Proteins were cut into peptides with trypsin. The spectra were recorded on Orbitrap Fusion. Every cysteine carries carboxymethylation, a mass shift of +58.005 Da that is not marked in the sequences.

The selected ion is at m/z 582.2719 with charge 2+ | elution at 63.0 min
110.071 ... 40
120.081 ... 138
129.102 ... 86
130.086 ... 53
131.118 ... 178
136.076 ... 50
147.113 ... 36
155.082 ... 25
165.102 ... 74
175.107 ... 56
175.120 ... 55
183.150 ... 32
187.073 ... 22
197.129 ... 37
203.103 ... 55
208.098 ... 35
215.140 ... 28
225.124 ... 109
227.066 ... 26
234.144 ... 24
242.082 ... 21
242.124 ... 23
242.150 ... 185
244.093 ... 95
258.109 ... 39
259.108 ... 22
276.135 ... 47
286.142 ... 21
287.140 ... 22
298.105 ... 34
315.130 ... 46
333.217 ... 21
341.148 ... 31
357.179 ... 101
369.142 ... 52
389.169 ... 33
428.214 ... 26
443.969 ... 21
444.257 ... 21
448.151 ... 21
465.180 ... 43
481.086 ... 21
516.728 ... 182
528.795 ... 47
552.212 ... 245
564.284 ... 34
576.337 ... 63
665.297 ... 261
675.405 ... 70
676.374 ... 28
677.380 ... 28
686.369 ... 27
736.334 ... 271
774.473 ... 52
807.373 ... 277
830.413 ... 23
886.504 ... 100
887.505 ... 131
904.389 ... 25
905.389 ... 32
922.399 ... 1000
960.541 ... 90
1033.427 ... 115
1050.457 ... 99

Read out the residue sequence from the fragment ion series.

With m/z 582.2719 and charge 2+, the precursor has a neutral mass of 1162.529 Da.

y-ion ladder, read starting at the C-terminus, from H2O plus a proton (19.018):
y1 175.120: +156.102 = R
y3 465.180: +290.060 = a gap, perhaps C(+58.01) + E
y4 552.212: +87.032 = S
y5 665.297: +113.085 = L/I
y6 736.334: +71.037 = A
y7 807.373: +71.039 = A
y8 922.399: +115.026 = D
y9 1050.457: +128.058 = Q
Whole peptide (MH+) minus the last y ion: 113.08 = L/I

b-ion series, N-terminus onward, starting at 1.007 (a proton):
b2 242.150: +241.143 = a gap, perhaps L/I + Q
b3 357.179: +115.029 = D
b4 428.214: +71.035 = A

Sequence with mass gaps: LQDAALS{290.060}R. Read L as L or I.

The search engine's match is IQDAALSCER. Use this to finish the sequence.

C[Carboxymethyl]E weighs 290.057, for the gap of 290.060.
Its calculated mass is 1162.529 Da, and the precursor gives 1162.529.

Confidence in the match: 99%
Assignments:
175.120 → y1
465.180 → y3
552.212 → y4
665.297 → y5
736.334 → y6
807.373 → y7
922.399 → y8
1050.457 → y9
242.150 → b2
357.179 → b3
428.214 → b4
287.140 → y2-NH3
448.151 → y3-NH3
904.389 → y8-H2O
1033.427 → y9-NH3
516.728 → y9-H2O²⁺
225.124 → b2-NH3
187.073 → DA internal
244.093 → QD internal
258.109 → DAA internal
315.130 → QDA internal